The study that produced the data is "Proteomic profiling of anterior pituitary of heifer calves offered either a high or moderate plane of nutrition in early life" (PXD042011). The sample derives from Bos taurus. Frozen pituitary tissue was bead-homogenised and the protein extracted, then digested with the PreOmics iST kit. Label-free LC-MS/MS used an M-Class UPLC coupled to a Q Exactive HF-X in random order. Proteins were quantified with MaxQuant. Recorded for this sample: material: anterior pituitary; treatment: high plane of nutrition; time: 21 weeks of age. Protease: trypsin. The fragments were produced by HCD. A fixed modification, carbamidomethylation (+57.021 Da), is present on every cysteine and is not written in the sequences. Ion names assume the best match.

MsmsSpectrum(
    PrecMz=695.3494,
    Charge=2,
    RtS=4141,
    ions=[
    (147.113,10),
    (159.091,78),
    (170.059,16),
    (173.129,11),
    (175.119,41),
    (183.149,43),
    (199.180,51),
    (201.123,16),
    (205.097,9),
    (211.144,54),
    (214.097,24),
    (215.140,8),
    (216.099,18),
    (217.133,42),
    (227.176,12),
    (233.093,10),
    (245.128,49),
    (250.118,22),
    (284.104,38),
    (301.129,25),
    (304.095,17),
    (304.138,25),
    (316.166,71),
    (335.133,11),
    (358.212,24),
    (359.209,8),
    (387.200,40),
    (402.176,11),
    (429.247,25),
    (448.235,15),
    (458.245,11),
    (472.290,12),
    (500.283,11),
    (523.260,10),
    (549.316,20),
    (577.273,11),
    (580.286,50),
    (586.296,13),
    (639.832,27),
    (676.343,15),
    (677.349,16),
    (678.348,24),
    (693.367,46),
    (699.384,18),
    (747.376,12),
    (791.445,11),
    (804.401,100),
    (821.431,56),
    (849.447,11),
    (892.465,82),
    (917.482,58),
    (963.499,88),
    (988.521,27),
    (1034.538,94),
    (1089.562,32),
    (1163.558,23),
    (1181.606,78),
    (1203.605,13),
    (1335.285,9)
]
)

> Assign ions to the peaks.
175.119 -> y(1), 448.235 -> y(3), 577.273 -> y(4), 676.343 -> y(5), 747.376 -> y(6), 804.401 -> y(7), 917.482 -> y(8), 988.521 -> y(9), 1089.562 -> y(10), 1203.605 -> y(11), 301.129 -> b(2), 402.176 -> b(3), 586.296 -> b(5), 284.104 -> b(2)-17, 159.091 -> imm(W)

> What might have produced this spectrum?
WNTALGAVESWR
Match probability: 99%

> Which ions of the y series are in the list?
y1, y3, y4, y5, y6, y7, y8, y9, y10 and y11.

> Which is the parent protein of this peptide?
Nesprin-2 (SYNE2, F1MF78), residues 6673 to 6684 (not unique: other genes encoding it, 1).